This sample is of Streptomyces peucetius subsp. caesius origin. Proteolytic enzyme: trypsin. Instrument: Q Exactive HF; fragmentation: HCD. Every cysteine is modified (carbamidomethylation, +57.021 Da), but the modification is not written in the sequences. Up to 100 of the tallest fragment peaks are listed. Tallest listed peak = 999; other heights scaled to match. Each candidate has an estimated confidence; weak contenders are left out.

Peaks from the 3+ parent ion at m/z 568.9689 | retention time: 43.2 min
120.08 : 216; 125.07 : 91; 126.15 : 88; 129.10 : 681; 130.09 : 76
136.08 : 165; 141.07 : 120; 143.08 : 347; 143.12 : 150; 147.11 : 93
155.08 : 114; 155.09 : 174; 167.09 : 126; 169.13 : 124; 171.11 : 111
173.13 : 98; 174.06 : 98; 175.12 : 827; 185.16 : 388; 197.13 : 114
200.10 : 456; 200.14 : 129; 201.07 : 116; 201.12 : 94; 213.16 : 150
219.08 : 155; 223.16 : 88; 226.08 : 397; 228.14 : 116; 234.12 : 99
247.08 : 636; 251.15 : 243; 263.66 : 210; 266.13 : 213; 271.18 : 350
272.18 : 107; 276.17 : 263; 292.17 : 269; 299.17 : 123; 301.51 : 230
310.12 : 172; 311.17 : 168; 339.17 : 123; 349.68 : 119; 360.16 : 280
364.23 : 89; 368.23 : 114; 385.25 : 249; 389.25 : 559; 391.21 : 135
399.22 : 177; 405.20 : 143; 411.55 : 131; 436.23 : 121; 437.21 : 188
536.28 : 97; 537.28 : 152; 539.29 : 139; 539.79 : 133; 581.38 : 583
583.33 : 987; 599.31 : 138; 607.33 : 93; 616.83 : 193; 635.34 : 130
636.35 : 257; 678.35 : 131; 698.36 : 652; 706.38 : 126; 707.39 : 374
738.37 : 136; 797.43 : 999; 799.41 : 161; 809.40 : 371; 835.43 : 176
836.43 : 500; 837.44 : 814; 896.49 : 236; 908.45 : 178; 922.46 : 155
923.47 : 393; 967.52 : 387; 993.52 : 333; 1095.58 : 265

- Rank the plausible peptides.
  MDLLHQAVVDGHITR [very high, 99%]

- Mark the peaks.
  y1	175.12
y2	276.17
y3	389.25
y4++	263.66
y5	583.33
y5++	292.17
y6	698.36
y6++	349.68
y7	797.43
y7++	399.22
y8	896.49
y9	967.52
y10	1095.58
y11++	616.83
b2	247.08
b3	360.16
b6	738.37
b7	809.40
b7++	405.20
y10-H2O++	539.29
y10-NH3++	539.79
a2	219.08
int AV-CO	143.12
int AV	171.11
int QA	200.10
int LH-CO	223.16
int LH	251.15
int HQ	266.13
int QAV	299.17
int DGH	310.12
int LLH	364.23
int HQAV	436.23

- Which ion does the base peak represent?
  m/z 797.43 corresponds to y7, i.e. the last 7 residues (VDGHITR), charge 1+.